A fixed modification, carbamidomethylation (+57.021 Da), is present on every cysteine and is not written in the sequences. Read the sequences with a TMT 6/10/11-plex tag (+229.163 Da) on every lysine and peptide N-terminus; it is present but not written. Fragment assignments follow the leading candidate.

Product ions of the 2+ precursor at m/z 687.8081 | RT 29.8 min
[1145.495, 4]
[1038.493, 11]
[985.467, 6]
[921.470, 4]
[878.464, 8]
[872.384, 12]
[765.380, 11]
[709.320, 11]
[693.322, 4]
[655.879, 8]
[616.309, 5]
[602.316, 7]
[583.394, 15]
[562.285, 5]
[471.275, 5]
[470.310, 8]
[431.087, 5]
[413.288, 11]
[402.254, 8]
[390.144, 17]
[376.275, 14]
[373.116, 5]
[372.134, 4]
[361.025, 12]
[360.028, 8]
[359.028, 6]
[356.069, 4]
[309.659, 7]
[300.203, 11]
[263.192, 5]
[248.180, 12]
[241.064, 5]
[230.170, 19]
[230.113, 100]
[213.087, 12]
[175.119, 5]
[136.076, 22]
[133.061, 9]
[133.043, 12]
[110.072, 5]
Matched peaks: imm C(cam) 133.043, y1 133.061, imm Y 136.076, y2-NH3 213.087, y2 230.113, whole tag 230.170, y3-H2O 372.134, y3-NH3 373.116, y3 390.144, b2 402.254, b3 562.285, b4 709.320, b5 872.384, b6-CH4SO 921.470, b6 985.467, b7 1145.495
ID: TACM[+15.9949]YICPN
Confidence: secure
Modified residues: oxidation on M4 | Calculated mass: 1373.5981 Da | Mass error: +2.6 ppm | Matched intensity: 57% | Backbone bonds with an ion: 7 of 8 | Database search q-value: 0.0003 | Protein match: Adenylyl-sulfate reductase subunit beta (aprB, A0A6P1ZM66) | Protein positions: 19-27 | Order not fixed by the main ion series: T1-A2

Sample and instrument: The specimen is from Oceanidesulfovibrio marinus. Sample conditions: run type: fraction series; strain: CS1; material: cells. The digest was prepared with trypsin. Fragmentation was carried out by HCD, with Q Exactive Plus as the instrument.